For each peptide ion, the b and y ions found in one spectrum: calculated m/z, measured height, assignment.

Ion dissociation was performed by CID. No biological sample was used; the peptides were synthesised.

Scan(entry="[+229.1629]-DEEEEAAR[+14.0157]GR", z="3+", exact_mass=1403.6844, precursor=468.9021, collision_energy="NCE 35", peakList=[(272.669, 999, "y5++"), (337.191, 879, "y6++"), (402.257, 849, "y3"), (603.282, 659, "b3"), (530.755, 609, "y9++"), (732.325, 579, "b4"), (861.368, 380, "b5"), (345.197, 290, "b1"), (615.794, 280, "b9++"), (474.240, 190, "b2"), (232.140, 120, "y2"), (587.283, 110, "b8++"), (175.119, 90, "y1"), (544.331, 60, "y5"), (932.405, 60, "b6"), (237.151, 40, "y4++"), (1003.442, 40, "b7"), (673.374, 30, "y6"), (201.632, 20, "y3++"), (473.294, 20, "y4")])

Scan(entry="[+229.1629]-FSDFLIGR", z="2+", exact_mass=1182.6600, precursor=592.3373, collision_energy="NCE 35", peakList=[(605.377, 999, "y5"), (579.298, 979, "b3"), (839.450, 270, "b5"), (952.534, 150, "b6"), (726.366, 130, "b4"), (807.436, 120, "y7"), (229.658, 110, "y4++"), (1009.556, 110, "b7"), (377.239, 60, "b1"), (458.309, 40, "y4"), (345.224, 30, "y3"), (464.271, 30, "b2"), (720.404, 30, "y6"), (175.119, 20, "y1"), (232.140, 20, "y2")])

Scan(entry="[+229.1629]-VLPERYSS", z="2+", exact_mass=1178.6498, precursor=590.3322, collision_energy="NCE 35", peakList=[(442.323, 999, "b2"), (738.342, 839, "y6"), (851.426, 819, "y7"), (412.763, 809, "b5++"), (329.239, 729, "b1"), (537.811, 669, "b7++"), (668.418, 629, "b4"), (512.246, 569, "y4"), (494.295, 180, "b6++"), (539.375, 60, "b3"), (641.289, 60, "y5"), (193.082, 30, "y2"), (426.217, 20, "y7++"), (321.148, 10, "y5++"), (356.145, 10, "y3"), (987.582, 10, "b6")])

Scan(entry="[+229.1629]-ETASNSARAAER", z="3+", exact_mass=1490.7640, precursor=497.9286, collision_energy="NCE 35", peakList=[(659.333, 999, "b11++"), (446.236, 240, "y4"), (594.812, 240, "b10++"), (175.119, 230, "y1"), (531.298, 180, "b3"), (567.286, 170, "y11++"), (523.775, 150, "b8++"), (618.330, 140, "b4"), (732.373, 100, "b5"), (460.260, 90, "b2"), (359.213, 80, "b1"), (375.199, 80, "y3"), (380.707, 50, "y7++"), (559.294, 50, "b9++"), (337.191, 40, "y6++"), (516.763, 40, "y10++"), (819.405, 40, "b6"), (481.244, 30, "y9++"), (890.442, 30, "b7"), (304.162, 20, "y2"), (437.728, 20, "y8++"), (301.672, 10, "y5++")])

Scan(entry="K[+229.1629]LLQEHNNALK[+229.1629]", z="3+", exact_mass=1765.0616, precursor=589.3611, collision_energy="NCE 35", peakList=[(489.360, 999, "y2"), (639.362, 850, "b9++"), (376.276, 670, "y1"), (546.822, 670, "b7++"), (788.483, 606, "y5"), (560.397, 595, "y3"), (674.440, 542, "y4"), (841.534, 436, "b5"), (695.904, 414, "b10++"), (463.274, 351, "y6++"), (712.492, 266, "b4"), (603.843, 255, "b8++"), (471.349, 223, "b2"), (527.796, 170, "y7++"), (925.542, 64, "y6"), (704.909, 53, "y10++"), (978.593, 53, "b6"), (648.367, 42, "y9++"), (421.271, 32, "b5++"), (292.720, 21, "b3++"), (356.750, 21, "b4++"), (394.745, 21, "y5++"), (337.724, 11, "y4++"), (1054.584, 11, "y7")])

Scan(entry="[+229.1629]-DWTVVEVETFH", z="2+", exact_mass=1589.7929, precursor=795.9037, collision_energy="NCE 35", peakList=[(959.504, 999, "b6"), (830.461, 490, "b5"), (731.393, 480, "b4"), (1187.615, 450, "b8"), (1058.572, 440, "b7"), (632.324, 300, "b3"), (1288.662, 280, "b9"), (303.145, 130, "y2"), (404.193, 110, "y3"), (1435.731, 100, "b10"), (761.346, 90, "y6"), (533.235, 80, "y4"), (345.197, 70, "b1"), (860.415, 70, "y7"), (1246.610, 70, "y10"), (1060.531, 60, "y9"), (531.276, 50, "b2")])

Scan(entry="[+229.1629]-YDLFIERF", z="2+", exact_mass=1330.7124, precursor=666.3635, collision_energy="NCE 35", peakList=[(508.260, 999, "b2"), (824.466, 959, "y6"), (583.824, 639, "b7++"), (768.413, 440, "b4"), (1010.540, 430, "b6"), (881.497, 350, "b5"), (322.187, 190, "y2"), (621.345, 180, "b3"), (939.493, 170, "y7"), (393.234, 90, "b1"), (711.382, 90, "y5"), (564.314, 50, "y4"), (451.230, 30, "y3")])

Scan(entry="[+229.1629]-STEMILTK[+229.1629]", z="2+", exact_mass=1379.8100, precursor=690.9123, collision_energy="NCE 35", peakList=[(590.407, 999, "y3"), (547.292, 916, "b3"), (791.417, 864, "b5"), (477.323, 812, "y2"), (834.532, 770, "y5"), (678.333, 614, "b4"), (376.276, 593, "y1"), (904.501, 541, "b6"), (703.492, 385, "y4"), (1005.549, 312, "b7"), (1064.622, 312, "y7"), (963.575, 229, "y6"), (317.202, 208, "b1"), (418.250, 146, "b2")])

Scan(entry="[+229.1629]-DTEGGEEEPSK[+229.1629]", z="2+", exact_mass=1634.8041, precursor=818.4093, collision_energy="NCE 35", peakList=[(560.361, 999, "y3"), (1076.458, 697, "b8"), (1061.531, 372, "y8"), (575.287, 360, "b3"), (947.488, 349, "y6"), (689.403, 290, "y4"), (345.197, 163, "b1"), (376.276, 139, "y1"), (1291.621, 128, "y10"), (1004.510, 93, "y7"), (446.245, 81, "b2"), (1190.574, 81, "y9"), (632.309, 58, "b4"), (646.314, 58, "y10++"), (1260.543, 58, "b10"), (463.308, 35, "y2"), (531.269, 35, "y8++"), (1173.511, 23, "b9")])

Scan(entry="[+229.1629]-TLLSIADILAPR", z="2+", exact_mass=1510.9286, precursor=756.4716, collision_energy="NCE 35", peakList=[(569.377, 999, "y5"), (943.566, 839, "b7"), (955.557, 250, "y9"), (557.386, 190, "b3"), (444.302, 160, "b2"), (644.418, 150, "b4"), (1068.641, 150, "y10"), (1181.725, 120, "y11"), (331.218, 90, "b1"), (1056.650, 90, "b8"), (868.525, 80, "y8"), (1240.771, 80, "b10"), (1169.734, 70, "b9"), (828.539, 60, "b6"), (684.404, 50, "y6"), (272.172, 40, "y2"), (343.209, 40, "y3"), (456.293, 30, "y4")])

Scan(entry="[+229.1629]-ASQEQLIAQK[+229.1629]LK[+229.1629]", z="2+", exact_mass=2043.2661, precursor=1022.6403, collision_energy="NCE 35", peakList=[(999.567, 999, "b7"), (1045.713, 720, "y5"), (886.483, 674, "b6"), (1158.797, 441, "y6"), (846.618, 395, "y3"), (773.399, 372, "b5"), (778.464, 372, "b10++"), (974.676, 349, "y4"), (376.276, 325, "y1"), (1271.881, 302, "y7"), (872.540, 279, "y11++"), (1070.604, 279, "b8"), (1399.940, 279, "y8"), (835.006, 256, "b11++"), (1669.005, 256, "b11"), (645.341, 232, "b4"), (1198.663, 232, "b9"), (489.360, 209, "y2"), (1555.921, 186, "b10"), (700.474, 116, "y8++"), (764.995, 116, "y9++"), (1744.073, 116, "y11"), (516.298, 93, "b3"), (829.024, 93, "y10++"), (1528.983, 93, "y9"), (579.902, 70, "y6++"), (301.207, 46, "b1"), (388.239, 46, "b2"), (1657.041, 46, "y10"), (636.444, 23, "y7++")])

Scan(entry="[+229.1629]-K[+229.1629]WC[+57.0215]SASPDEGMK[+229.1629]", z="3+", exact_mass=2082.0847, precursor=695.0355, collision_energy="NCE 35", peakList=[(589.823, 999, "b6++"), (905.460, 869, "y6"), (546.307, 819, "b5++"), (564.338, 599, "y3"), (575.784, 589, "y9++"), (532.268, 529, "y8++"), (760.384, 390, "b9++"), (510.789, 330, "b4++"), (376.276, 310, "y1"), (496.750, 270, "y7++"), (992.492, 230, "y7"), (453.234, 220, "y6++"), (587.428, 220, "b1"), (467.273, 210, "b3++"), (1178.639, 210, "b6"), (788.895, 200, "b10++"), (507.316, 180, "y2"), (808.407, 170, "y5"), (854.415, 120, "b11++"), (1150.561, 90, "y9"), (1063.529, 80, "y8"), (1091.607, 80, "b5"), (387.257, 70, "b2++"), (773.507, 60, "b2"), (294.218, 50, "b1++"), (638.350, 50, "b7++"), (1020.570, 50, "b4"), (748.839, 40, "y11++"), (933.538, 40, "b3"), (655.800, 30, "y10++"), (1390.719, 30, "b8"), (1496.671, 30, "y11"), (1310.592, 20, "y10"), (1519.762, 20, "b9")])